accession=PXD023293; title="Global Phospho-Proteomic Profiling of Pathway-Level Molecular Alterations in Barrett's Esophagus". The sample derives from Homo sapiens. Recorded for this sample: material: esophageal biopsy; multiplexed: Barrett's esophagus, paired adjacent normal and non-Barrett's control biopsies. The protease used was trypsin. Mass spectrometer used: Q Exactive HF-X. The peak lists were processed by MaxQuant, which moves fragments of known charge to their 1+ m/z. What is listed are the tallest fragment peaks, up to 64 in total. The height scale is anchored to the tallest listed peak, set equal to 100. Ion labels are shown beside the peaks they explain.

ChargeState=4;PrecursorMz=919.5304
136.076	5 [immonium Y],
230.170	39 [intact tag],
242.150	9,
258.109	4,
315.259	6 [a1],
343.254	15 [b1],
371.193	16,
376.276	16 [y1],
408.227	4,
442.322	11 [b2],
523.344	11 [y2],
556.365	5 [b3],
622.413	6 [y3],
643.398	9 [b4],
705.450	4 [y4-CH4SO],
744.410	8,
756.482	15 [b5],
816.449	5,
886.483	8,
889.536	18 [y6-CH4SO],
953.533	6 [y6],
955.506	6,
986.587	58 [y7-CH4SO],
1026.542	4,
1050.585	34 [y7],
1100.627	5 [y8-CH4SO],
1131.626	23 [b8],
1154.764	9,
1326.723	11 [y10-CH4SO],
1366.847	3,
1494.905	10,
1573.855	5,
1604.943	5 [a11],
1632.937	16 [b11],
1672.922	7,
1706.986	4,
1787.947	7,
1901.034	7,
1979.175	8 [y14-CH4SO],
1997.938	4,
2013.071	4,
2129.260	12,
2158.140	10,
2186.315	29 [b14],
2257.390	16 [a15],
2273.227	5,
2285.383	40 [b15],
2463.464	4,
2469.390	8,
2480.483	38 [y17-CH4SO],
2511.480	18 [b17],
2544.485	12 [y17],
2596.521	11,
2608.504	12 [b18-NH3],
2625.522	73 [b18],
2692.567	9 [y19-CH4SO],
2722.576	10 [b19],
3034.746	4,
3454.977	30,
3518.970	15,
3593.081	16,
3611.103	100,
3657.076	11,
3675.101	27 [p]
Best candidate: (tmt)-LVNSLYPDGSK(tmt)PVK(tmt)VPENPPSM(ox)VFK(tmt) (near certain, 99%)
Chemical formula: C158[13C]16H280N34[15N]4O45S
Error: -0.1 ppm
Intensity explained: 63%
Cleavages seen: 15 of 24
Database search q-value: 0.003
Organism: Homo sapiens
Order not shown by the fragments: Y6-D8, G9-K11, P12-K14, P16-E17, P20-M22